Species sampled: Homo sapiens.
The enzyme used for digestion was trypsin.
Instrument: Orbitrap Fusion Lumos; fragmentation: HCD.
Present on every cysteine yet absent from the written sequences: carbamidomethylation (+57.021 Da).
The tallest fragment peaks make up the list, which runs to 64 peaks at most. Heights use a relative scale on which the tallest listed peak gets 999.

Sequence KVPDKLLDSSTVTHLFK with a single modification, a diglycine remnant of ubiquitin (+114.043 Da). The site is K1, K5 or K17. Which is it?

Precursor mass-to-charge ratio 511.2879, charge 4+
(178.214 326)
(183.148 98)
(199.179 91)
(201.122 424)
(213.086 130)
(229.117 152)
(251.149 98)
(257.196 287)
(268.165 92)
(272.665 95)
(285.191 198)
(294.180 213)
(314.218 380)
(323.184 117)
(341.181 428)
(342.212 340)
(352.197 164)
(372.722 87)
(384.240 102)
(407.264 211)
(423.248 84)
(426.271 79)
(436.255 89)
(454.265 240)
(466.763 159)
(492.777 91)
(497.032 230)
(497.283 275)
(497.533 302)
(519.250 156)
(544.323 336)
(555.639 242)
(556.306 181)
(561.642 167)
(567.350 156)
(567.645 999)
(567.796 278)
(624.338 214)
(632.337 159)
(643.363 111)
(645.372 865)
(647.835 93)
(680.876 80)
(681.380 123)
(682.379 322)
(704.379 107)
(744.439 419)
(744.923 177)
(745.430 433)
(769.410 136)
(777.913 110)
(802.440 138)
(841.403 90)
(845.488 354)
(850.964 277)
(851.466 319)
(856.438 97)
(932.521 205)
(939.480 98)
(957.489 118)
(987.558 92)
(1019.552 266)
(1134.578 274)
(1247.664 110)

The position is K1, as in K[GG]VPDKLLDSSTVTHLFK. A modification at K1 accounts for b2 at 342.212, y15^3 at 567.645 and y15^2 at 850.964, whereas one at K5 does not. y15^3 at 567.645, y5 at 645.372 and y6 at 744.439: consistent with K1, not with K17.

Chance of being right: 99%
Annotation:
201.122: int TV
213.086: int PD
229.117: int LD
251.149: int HL
272.665: y4^2
294.180: y2
314.218: a2
341.181: int PDK
342.212: b2
352.197: int THL
372.722: y6^2
407.264: y3
423.248: y7^2
454.265: int PDKL
466.763: y8^2
544.323: y4
567.350: int PDKLL
567.645: y15^3
567.796: y10^2
624.338: y11^2
645.372: y5
680.876: y12^2
681.380: precursor^3
682.379: int PDKLLD
744.439: y6
744.923: y13^2
802.440: y14^2
845.488: y7
850.964: y15^2
851.466: y15^2+i
932.521: y8
1019.552: y9
1134.578: y10
1247.664: y11